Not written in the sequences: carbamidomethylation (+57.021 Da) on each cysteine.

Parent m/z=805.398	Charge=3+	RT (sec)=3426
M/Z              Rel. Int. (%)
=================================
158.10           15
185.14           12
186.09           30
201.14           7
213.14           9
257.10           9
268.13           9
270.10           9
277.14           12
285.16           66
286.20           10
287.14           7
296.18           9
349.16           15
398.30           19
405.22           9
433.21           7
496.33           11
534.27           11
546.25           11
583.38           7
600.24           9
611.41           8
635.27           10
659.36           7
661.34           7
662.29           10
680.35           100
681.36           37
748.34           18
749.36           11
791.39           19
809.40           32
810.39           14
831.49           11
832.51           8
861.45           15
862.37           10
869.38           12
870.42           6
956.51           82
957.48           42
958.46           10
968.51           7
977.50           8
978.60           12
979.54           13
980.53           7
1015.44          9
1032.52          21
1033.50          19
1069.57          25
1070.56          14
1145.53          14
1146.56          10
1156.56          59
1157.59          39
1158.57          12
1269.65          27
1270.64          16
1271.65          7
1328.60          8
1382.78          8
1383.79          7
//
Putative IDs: {"NAVISDPDGYLISLFEPSFSDK": "99%"}
Modifications: none | Chemical formula: C110H164N24O37 | Monoisotopic mass: 2413.1689 Da | Backbone bonds with an ion: 14 of 21 | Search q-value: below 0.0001 | Protein: Glyoxalase/bleomycin resistance protein/dioxygenase (Nmar_0853, A9A1B4) | Protein's organism: Nitrosopumilus maritimus
Matched peaks: y6 (680.35), y8 (956.51), b3 (285.16), y10 (1156.56), y8 isotope (957.48), y10 isotope (1157.59), y6 isotope (681.36), y7 (809.40), b2 (186.09), y11 (1269.65), y9 (1069.57), b10 (1032.52), b4 (398.30), y7-H2O (791.39), y11 isotope (1270.64), y3 (349.16), a2 (158.10), b11 (1145.53), y9 isotope (1070.56), y7 isotope (810.39), b9 (869.38), y4 (496.33), b11 isotope (1146.56), y6-H2O (662.29), y11 2+ (635.27), b3-NH3 (268.13), a3 (257.10), b6 (600.24), b10-NH3 (1015.44), y7 2+ (405.22), b13-NH3 (1328.60), y12 (1382.78), y12 isotope (1383.79), b9 isotope (870.42)

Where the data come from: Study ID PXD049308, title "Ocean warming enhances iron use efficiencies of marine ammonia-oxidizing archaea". The sample was prepared from Nitrosopumilus maritimus SCM1. Conditions of this sample: strain: SCM1; material: whole cells; medium: trace metal clean medium with 1 mM ammonia. Digestion enzyme: trypsin. Tandem mass spectra were obtained on Orbitrap Fusion. MS2 resolution: low (0.5 m/z tolerance).